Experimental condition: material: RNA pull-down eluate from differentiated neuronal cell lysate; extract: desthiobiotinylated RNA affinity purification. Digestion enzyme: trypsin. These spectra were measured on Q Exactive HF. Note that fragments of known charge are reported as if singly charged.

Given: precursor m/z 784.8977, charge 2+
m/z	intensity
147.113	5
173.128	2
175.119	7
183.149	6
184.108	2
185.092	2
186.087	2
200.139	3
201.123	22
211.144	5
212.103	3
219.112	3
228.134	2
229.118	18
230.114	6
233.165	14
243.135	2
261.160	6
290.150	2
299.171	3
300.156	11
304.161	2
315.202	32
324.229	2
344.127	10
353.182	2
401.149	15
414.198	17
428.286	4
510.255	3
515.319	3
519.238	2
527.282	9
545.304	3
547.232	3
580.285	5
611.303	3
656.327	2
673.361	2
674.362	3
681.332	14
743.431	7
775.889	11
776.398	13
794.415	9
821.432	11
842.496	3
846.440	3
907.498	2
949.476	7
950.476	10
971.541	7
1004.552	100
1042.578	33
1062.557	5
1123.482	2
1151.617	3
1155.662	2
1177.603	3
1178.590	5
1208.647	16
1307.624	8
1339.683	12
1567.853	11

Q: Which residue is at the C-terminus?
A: R = arginine.

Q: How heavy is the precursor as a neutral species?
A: 1567.781 Da, where the mass equals 2 times (m/z − 1.00728).

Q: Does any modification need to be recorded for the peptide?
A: No modifications to list.

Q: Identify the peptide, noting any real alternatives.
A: QTMGFPLLTYQNR
Certainty: 99%

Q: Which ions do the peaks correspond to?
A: 1004.552: y8, 1208.647: y10, 401.149: b4-NH3, 681.332: y5, 776.398: precursor-H2O^2 iso1, 1339.683: y11, 775.889: precursor-H2O^2, 344.127: b3-NH3, 794.415: y6, 175.119: y1, 230.114: b2, 183.149: internal PL-CO, 211.144: internal PL, 580.285: y4, 1151.617: y9, 547.232: b5-H2O, 212.103: b2-H2O, 324.229: internal PLL, 907.498: y7

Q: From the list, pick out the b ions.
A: b2.

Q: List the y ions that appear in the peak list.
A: y1, y4, y5, y6, y7, y8, y9, y10 and y11.